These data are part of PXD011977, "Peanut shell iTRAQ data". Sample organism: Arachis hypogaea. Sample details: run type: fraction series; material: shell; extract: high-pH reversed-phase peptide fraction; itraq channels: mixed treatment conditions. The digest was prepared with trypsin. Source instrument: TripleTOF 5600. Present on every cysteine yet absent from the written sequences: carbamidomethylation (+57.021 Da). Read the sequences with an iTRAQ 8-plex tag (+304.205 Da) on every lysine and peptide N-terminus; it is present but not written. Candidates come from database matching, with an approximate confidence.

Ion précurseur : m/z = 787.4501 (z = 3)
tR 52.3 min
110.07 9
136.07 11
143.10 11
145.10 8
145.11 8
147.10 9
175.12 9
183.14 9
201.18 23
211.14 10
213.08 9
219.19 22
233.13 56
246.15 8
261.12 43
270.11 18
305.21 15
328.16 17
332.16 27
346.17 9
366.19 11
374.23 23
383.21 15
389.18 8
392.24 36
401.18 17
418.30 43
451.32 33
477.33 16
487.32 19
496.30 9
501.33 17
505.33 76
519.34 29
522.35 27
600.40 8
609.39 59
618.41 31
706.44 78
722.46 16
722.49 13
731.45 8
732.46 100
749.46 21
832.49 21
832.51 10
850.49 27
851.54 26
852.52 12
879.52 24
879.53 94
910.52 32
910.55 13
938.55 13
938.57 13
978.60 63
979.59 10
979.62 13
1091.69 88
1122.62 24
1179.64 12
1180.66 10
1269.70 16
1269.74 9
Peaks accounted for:
451.32: y1
522.35: y2
609.39: y3
722.46: y4
938.55: y6
1269.70: y9
418.30: b1
519.34: b2
618.41: b3
732.46: b4
879.52: b5
978.60: b6
1091.69: b7
505.33: y2-17
501.33: b2-18
600.40: b3-18
332.16: int PYA
Peptide call: LTVNFVLPYASELSAK, probability 99%
Elemental formula: C96[13C]14H178N24[15N]2O30; Calculated monoisotopic mass: 2359.3613 Da; Precursor error: -13.9 ppm; Share of listed intensity explained: 43%; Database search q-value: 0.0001; Order not fixed by the main ion series: P8-A10, S11-E12
Likely co-fragmented peptide: SLPFTVTEGPDGFPLIHAR, 3+, precursor 786.75. Ions: y3 383.21, y4 496.30, y6 706.44, b4 749.46, b5 850.49, y8 910.52